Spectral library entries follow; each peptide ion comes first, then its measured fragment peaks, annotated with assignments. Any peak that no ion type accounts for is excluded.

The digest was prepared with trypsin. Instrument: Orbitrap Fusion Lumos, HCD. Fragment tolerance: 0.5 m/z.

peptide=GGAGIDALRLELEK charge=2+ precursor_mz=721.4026
(186.13 9) b3
(215.16 12) a4
(243.17 44) b4
(276.20 23) y2
(328.24 43) a5
(356.21 13) b5
(389.33 21) y3
(486.45 11) y8(2+)
(518.41 19) y4
(600.53 12) y10(2+)
(629.12 41) y11(2+)
(631.45 20) y5
(632.46 9) y5 iso1
(664.63 24) y12(2+)
(693.10 15) y13(2+)
(712.67 32) precursor-18(2+)
(787.51 17) y6
(788.47 9) y6 iso1
(811.56 20) b9
(812.54 9) b9 iso1
(900.63 19) y7
(901.59 9) y7 iso1
(924.64 9) b10
(971.66 36) y8
(972.65 24) y8 iso1
(1053.66 63) b11
(1054.63 31) b11 iso1
(1068.65 10) y9-18
(1069.65 15) y9-17
(1086.67 100) y9
(1087.65 60) y9 iso1
(1138.69 10) a12
(1166.73 35) b12
(1167.74 27) b12 iso1
(1199.79 13) y10
(1256.77 23) y11
(1257.80 16) y11 iso1
(1267.77 14) a13
(1295.72 66) b13
(1296.78 44) b13 iso1
Probability correct: 99%

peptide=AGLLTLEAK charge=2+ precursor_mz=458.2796
(218.20 27) y2
(242.16 33) b3
(347.25 15) y3
(385.40 9) y7-18(2+)
(438.37 2) b5-18
(449.49 2) precursor-18(2+)
(460.34 21) y4
(461.33 4) y4 iso1
(543.33 3) y5-18
(561.38 100) y5
(562.33 28) y5 iso1
(656.42 12) y6-18
(674.46 94) y6
(675.42 37) y6 iso1
(787.56 13) y7
(788.56 7) y7 iso1
(826.64 2) y8-18
(844.60 25) y8
(845.54 13) y8 iso1
Probability correct: 99%

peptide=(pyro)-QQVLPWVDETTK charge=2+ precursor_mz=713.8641
(240.10 26) b2
(248.13 4) y2
(311.21 21) a3
(339.17 46) b3
(452.22 4) b4
(478.18 9) y4
(488.39 22) y8(2+)
(593.31 16) y5
(692.44 13) y6
(878.35 14) y7
(957.48 5) y8-18
(975.52 100) y8
(976.47 55) y8 iso1
Probability correct: 99%

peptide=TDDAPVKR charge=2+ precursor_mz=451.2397
(175.10 44) y1
(189.10 20) a2
(217.09 30) b2
(250.34 24) y4(2+)
(285.85 21) y5(2+)
(303.24 8) y2
(314.21 12) b3-18
(332.11 51) b3
(343.33 17) y6(2+)
(400.90 27) y7(2+)
(402.26 8) y3
(403.21 11) b4
(442.12 18) precursor-18(2+)
(499.39 100) y4
(500.34 37) y4 iso1
(570.40 56) y5
(571.36 18) y5 iso1
(685.47 76) y6
(686.43 32) y6 iso1
(800.45 23) y7
(801.45 13) y7 iso1
Probability correct: 99%

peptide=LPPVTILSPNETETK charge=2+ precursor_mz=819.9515
(183.11 15) a2
(211.12 11) b2
(248.13 5) y2
(308.20 5) b3
(359.20 2) y3-18
(377.19 6) y3
(379.28 3) a4
(407.23 3) b4
(478.31 4) y4
(480.37 3) a5
(490.39 4) b5-18
(508.31 7) b5
(509.32 2) b5 iso1
(593.37 3) a6
(603.45 3) b6-18
(607.29 2) y5
(621.39 9) b6
(622.30 3) b6 iso1
(734.52 3) b7
(754.62 11) y14-18(2+)
(763.66 100) y14(2+)
(801.36 5) y7-17
(887.47 2) y8-18
(905.45 22) y8
(906.43 8) y8 iso1
(1018.59 26) y9
(1019.52 9) y9 iso1
(1131.66 10) y10
(1132.66 7) y10 iso1
(1232.67 15) y11
(1233.69 8) y11 iso1
(1410.88 4) y13-18
(1428.88 43) y13
(1429.85 31) y13 iso1
Probability correct: 99%